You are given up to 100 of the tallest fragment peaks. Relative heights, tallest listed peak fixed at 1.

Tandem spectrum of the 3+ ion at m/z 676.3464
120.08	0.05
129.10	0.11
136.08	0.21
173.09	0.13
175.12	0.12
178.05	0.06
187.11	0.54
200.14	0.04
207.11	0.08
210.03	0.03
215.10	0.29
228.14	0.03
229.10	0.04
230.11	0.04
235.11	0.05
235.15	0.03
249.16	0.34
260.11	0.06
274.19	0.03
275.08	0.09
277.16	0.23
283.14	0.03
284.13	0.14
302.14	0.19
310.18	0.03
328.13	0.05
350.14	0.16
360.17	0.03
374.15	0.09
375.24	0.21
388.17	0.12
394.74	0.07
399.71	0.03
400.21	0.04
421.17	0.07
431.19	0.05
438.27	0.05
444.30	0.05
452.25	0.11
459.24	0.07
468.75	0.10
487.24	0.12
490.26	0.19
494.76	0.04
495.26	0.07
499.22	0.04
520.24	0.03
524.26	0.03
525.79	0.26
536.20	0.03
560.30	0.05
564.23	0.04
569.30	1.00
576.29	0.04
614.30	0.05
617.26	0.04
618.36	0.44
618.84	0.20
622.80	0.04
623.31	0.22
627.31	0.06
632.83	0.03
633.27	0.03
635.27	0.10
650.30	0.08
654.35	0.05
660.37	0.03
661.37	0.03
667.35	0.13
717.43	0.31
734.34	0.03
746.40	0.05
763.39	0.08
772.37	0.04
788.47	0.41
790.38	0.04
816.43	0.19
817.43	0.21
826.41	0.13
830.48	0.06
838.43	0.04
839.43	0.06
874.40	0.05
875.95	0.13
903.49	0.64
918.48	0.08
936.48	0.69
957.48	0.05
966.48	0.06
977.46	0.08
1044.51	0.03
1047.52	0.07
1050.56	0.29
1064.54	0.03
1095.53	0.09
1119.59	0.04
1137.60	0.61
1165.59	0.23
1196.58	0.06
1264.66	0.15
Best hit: IYVC[Carbamidomethyl]NIVTQPGQTDKYK
How sure: 99%
Modified residues: carbamidomethylation on C4
Elemental formula: C90H143N23O28S
Calculated mass: 2026.0194 Da
Matched intensity: 27%
Cleavages seen: 13 of 16
Protein's organism: Kuenenia stuttgartiensis
Neutral mass: 2026.017 Da
Order not fixed by the main ion series: G11-Q12, T13-D14, Y16-K17
Fragment ions: 129.10 is y1-H2O; 136.08 is immonium Y; 249.16 is a2; 277.16 is b2; 283.14 is int. QPG; 310.18 is y2; 374.15 is int. VC[Carbamidomethyl]N; 388.17 is int. C[Carbamidomethyl]NI; 438.27 is y3; 468.75 is y8(2+); 487.24 is int. VC[Carbamidomethyl]NI; 499.22 is int. PGQTD; 524.26 is y9-NH3(2+); 627.31 is int. PGQTDK; 632.83 is y11(2+); 633.27 is b5-NH3; 650.30 is b5; 654.35 is y5; 746.40 is y13(2+); 763.39 is b6; 826.41 is y14(2+); 839.43 is y7; 875.95 is y15(2+); 918.48 is y8-H2O; 936.48 is y8; 957.48 is y16(2+); 1047.52 is y9-NH3; 1064.54 is y9; 1165.59 is y10; 1264.66 is y11

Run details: Sample: Candidatus Kuenenia stuttgartensis. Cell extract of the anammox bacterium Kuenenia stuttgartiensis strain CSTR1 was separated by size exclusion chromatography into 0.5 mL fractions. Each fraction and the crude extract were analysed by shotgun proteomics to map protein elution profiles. Recorded for this sample: run type: fraction series; strain: CSTR1; material: cell extract; extract: size exclusion fraction F4 (0.5 mL); fraction: F4. Enzyme: trypsin. Precursors were fragmented using HCD; instrument: Orbitrap Fusion.